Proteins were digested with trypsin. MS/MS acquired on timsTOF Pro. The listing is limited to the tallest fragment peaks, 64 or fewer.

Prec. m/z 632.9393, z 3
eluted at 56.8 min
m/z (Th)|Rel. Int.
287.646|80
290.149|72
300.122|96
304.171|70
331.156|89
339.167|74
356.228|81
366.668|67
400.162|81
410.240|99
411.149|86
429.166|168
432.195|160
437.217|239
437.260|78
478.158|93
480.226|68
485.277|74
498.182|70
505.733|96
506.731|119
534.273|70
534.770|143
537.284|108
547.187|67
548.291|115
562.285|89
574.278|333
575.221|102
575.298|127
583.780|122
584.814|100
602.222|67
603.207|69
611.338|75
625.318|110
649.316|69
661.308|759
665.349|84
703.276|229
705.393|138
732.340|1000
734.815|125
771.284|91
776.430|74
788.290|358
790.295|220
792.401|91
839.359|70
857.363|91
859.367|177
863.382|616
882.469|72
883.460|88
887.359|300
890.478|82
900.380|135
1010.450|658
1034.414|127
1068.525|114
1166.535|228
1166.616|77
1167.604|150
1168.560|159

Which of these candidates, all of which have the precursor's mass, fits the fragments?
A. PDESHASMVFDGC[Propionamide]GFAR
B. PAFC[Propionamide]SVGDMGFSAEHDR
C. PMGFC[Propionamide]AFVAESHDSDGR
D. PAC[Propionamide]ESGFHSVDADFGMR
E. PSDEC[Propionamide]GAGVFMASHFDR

Best fit: E
Matched fragment ions of the b and y series: 3 for A, 2 for B, 1 for C, 1 for D and 22 for E.

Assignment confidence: very high
What each peak is: 287.646 = y_4^2+, 290.149 = y_2, 300.122 = b_3, 331.156 = y_5^2+, 366.668 = y_6^2+, 400.162 = int(HFD), 411.149 = b_4-H2O, 429.166 = b_4, 432.195 = y_7^2+, 437.217 = y_3, 505.733 = y_8^2+, 574.278 = y_4, 583.780 = y_10^2+, 603.207 = b_5, 661.308 = y_5, 732.340 = y_6, 734.815 = y_13^2+, 788.290 = b_8, 859.367 = a_9, 863.382 = y_7, 887.359 = b_9, 900.380 = y_16^2+, 1010.450 = y_8, 1034.414 = b_10, 1166.535 = y_10